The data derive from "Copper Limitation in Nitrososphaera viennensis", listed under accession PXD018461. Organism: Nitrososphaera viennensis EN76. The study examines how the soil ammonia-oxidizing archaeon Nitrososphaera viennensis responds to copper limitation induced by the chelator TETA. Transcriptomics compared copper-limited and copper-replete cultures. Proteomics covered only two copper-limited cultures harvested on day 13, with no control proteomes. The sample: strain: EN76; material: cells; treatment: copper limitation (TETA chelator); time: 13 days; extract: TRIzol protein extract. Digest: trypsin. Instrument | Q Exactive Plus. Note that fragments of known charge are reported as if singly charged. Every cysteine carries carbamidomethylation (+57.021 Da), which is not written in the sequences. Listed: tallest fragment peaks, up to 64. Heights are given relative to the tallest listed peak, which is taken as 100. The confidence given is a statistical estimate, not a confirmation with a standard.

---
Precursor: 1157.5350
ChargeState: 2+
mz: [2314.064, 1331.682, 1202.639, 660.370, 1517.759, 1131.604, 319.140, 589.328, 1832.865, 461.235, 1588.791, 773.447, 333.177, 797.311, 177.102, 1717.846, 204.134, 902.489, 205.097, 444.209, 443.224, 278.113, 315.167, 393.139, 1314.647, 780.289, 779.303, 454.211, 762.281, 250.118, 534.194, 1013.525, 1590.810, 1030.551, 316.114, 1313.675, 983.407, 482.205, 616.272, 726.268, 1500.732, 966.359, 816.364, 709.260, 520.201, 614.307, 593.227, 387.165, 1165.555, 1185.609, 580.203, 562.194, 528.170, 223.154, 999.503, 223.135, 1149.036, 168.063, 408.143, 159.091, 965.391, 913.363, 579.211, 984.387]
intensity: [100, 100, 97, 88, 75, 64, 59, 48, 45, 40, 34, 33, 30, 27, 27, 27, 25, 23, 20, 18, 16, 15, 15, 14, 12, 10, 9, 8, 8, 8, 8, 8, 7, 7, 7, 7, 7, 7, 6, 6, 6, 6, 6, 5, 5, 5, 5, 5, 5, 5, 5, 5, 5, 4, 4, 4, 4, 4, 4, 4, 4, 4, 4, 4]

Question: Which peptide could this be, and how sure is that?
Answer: GFNYDEAWEATQEIAKQEGK, high, 99%

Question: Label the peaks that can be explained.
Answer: 204.134 -> y2 | 333.177 -> y3 | 461.235 -> y4 | 589.328 -> y5 | 660.370 -> y6 | 773.447 -> y7 | 902.489 -> y8 | 1030.551 -> y9 | 1131.604 -> y10 | 1202.639 -> y11 | 1331.682 -> y12 | 1517.759 -> y13 | 1588.791 -> y14 | 1717.846 -> y15 | 1832.865 -> y16 | 205.097 -> b2 | 319.140 -> b3 | 482.205 -> b4 | 726.268 -> b6 | 797.311 -> b7 | 315.167 -> y3-18 | 443.224 -> y4-18 | 444.209 -> y4-17 | 1013.525 -> y9-17 | 1185.609 -> y11-17 | 1313.675 -> y12-18 | 1314.647 -> y12-17 | 1500.732 -> y13-17 | 579.211 -> b5-18 | 580.203 -> b5-17 | 779.303 -> b7-18 | 780.289 -> b7-17 | 965.391 -> b8-18 | 966.359 -> b8-17 | 177.102 -> a2 | 454.211 -> a4 | 1149.036 -> prec-17^2+ | 2314.064 -> prec | 250.118 -> int NY-28 | 278.113 -> int NY | 316.114 -> int DEA | 387.165 -> int EAW | 393.139 -> int NYD | 408.143 -> int YDE | 159.091 -> W immonium

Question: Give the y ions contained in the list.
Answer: y2, y3, y4, y5, y6, y7, y8, y9, y10, y11, y12, y13, y14, y15 and y16.

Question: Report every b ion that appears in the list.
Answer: b2, b3, b4, b6 and b7.